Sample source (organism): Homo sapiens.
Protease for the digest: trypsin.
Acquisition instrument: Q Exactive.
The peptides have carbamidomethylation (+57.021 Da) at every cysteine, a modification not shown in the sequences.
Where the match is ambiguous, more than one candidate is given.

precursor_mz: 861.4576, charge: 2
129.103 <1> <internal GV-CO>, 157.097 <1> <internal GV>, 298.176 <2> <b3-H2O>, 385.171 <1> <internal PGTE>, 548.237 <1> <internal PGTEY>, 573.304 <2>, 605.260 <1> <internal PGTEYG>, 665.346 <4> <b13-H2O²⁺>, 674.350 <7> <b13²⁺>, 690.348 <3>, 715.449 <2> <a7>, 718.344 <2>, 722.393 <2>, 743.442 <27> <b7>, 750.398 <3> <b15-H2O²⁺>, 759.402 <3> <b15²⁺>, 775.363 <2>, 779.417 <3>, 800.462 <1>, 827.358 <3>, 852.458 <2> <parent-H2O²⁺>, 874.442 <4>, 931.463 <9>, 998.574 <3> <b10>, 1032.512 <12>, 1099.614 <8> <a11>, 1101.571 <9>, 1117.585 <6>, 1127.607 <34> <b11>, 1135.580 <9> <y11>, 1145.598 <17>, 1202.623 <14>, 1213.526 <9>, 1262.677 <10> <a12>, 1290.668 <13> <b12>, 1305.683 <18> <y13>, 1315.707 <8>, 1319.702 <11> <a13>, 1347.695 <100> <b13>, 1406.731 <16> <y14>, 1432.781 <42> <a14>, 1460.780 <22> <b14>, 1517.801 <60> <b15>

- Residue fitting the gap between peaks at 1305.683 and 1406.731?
  Subtraction gives 101.048, which matches the residue mass of threonine (T) (101.048).

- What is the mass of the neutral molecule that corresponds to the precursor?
  In daltons, 1720.901, from (m/z − 1.00728) × 2.

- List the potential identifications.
  TTLTGLRPGTEYGIGVS
Reliability: 0.99
Other candidates: nothing close

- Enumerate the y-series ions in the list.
  y11, y13 and y14.

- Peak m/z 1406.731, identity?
  The annotation at m/z 1406.731 is y14, which stands for the last 14 residues (TGLRPGTEYGIGVS), charge 1+.

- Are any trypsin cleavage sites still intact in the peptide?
  No missed sites.

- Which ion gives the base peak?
  You are looking at b13 at m/z 1347.695, which corresponds to the first 13 residues (TTLTGLRPGTEYG), charge 1+.